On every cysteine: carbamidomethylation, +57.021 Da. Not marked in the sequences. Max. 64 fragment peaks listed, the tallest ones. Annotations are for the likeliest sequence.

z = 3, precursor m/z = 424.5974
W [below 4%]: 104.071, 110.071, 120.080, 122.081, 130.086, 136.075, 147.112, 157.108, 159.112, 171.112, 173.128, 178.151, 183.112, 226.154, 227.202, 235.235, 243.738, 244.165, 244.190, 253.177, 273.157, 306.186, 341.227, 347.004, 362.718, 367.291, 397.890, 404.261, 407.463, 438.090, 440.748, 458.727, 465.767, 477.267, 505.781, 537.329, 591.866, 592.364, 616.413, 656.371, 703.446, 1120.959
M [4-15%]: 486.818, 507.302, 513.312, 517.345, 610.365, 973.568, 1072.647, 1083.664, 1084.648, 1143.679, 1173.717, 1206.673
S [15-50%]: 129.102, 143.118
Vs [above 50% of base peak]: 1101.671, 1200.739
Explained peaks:
m/z 147.11: y1 +K
m/z 404.26: y3 +RT
m/z 517.35: y4 +L
m/z 616.41: y5 +V
m/z 703.45: y6 +S
m/z 486.82: y8 2+ +RL
m/z 1101.67: y9 +E
m/z 1200.74: y10 +V
m/z 171.11: b2 +AV
m/z 656.37: b6
m/z 129.10: y1-H2O
m/z 130.09: y1-NH3
m/z 1083.66: y9-H2O
m/z 1084.65: y9-NH3
m/z 591.87: y10-H2O 2+
m/z 592.36: y10-NH3 2+
m/z 143.12: a2
Leading candidate: AVERLSVLRTK [0.99]
PTMs: none
Elemental formula: C55H102N18O16
Calculated mass: 1270.7721 Da
Share of listed intensity explained: 68%
Measured neutral mass: 1270.770 Da
Residues whose order the peaks leave open: R4-L5, R9-T10

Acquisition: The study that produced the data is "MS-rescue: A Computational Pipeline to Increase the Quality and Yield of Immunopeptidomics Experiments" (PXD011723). Source species: Homo sapiens. The peptides were measured without protease digestion. Source instrument: Orbitrap Fusion Lumos.